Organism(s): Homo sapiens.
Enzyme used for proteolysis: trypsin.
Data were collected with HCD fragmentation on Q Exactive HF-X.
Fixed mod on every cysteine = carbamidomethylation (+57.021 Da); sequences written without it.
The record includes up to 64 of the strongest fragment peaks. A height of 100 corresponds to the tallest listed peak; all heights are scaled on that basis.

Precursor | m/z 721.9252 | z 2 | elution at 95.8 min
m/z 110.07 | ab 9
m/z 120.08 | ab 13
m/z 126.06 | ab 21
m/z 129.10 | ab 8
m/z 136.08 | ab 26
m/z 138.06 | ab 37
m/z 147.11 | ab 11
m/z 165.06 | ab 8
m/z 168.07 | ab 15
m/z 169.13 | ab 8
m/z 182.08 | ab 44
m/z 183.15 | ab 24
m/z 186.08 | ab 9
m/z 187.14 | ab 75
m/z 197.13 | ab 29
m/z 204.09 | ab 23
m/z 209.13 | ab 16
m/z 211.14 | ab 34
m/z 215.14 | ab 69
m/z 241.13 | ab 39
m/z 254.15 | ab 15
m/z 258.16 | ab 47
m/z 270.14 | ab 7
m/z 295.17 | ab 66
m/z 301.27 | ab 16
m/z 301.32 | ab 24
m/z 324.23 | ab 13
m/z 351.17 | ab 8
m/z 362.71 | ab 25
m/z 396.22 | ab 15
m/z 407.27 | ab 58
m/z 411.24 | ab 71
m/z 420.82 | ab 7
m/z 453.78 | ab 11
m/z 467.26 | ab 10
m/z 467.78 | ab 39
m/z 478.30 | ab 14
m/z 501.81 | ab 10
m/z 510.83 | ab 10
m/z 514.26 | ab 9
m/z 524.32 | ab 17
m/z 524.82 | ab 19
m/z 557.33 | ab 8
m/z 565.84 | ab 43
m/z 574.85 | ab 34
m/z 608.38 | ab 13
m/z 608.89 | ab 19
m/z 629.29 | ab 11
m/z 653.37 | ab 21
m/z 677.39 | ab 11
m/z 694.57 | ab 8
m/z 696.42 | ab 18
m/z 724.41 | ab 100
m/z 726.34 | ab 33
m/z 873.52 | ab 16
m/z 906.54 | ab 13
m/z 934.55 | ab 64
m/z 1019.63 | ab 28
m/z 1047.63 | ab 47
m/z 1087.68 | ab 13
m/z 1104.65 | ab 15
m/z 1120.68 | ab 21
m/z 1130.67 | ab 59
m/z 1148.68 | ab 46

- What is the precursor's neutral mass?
  1441.836 Da, from (m/z − 1.00728) × 2.

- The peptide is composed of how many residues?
  13 residues.

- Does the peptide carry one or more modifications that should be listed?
  Nope.

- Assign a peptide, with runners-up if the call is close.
  - TRPGLQAPLLTLY (confident, 99%)

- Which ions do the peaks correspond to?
  Y immonium = 136.08; y1 = 182.08; PL-CO internal = 183.15; LT-CO internal = 187.14; LT-H2O internal = 197.13; PL internal = 211.14; LT internal = 215.14; b2-NH3 = 241.13; b2 = 258.16; y2 = 295.17; PLL internal = 324.23; b7^2 = 362.71; b8^2 = 411.24; PGLQA internal = 467.26; b9^2 = 467.78; b10^2 = 524.32; b10^2 isotope = 524.82; b11-H2O^2 = 565.84; b11^2 = 574.85; b6 = 653.37; a7 = 696.42; b7 = 724.41; b9 = 934.55; a10 = 1019.63; b10 = 1047.63; a11 = 1120.68; b11-H2O = 1130.67; b11 = 1148.68

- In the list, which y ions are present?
  y1 and y2.

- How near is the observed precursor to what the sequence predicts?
  Referenced to the computed m/z of 721.9219, the error is +4.5 ppm.